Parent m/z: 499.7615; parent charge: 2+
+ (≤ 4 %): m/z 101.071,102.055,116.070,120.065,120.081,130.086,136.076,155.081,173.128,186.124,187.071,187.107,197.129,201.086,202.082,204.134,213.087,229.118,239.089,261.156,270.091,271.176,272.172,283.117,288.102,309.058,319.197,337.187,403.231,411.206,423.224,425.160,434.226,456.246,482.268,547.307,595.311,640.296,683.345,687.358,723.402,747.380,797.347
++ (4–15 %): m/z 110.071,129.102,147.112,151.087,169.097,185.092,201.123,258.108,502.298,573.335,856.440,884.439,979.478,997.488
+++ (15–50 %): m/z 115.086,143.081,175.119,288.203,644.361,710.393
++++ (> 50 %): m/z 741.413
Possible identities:
1. AADPPIDTAK (confidence 99%)
Modifications: none; Formula: C43H71N11O16; Monoisotopic mass: 997.5080 Da; Error: +0.4 ppm; Intensity explained: 55%; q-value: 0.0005
Labelled peaks:
y7 741.413
y6 644.361
b2 143.081
a2 115.086
b3 258.108
y1-H2O 129.102
int DP-CO 185.092
y8 856.440
y1 147.112
y2-NH3 201.123
int DP 213.087
int DPPI 423.224
y4 434.226
y7-H2O 723.402
int ID 229.118
y1-NH3 130.086
y3 319.197
y5 547.307
int AD 187.071
int PPIDTA 595.311

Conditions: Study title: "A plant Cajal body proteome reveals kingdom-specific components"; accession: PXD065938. The sample was taken from Nicotiana benthamiana. The sample: material: leaf nuclear fractions and isolated Cajal bodies; extract: fluorescence-activated sorted nuclei and particles, crosslink reversed; method: label-free, Orbitrap Exploris 480, top20 HCD; pooled peak list. The enzyme used for digestion was trypsin. Fragments with a clear isotope pattern were recalculated as singly charged ions.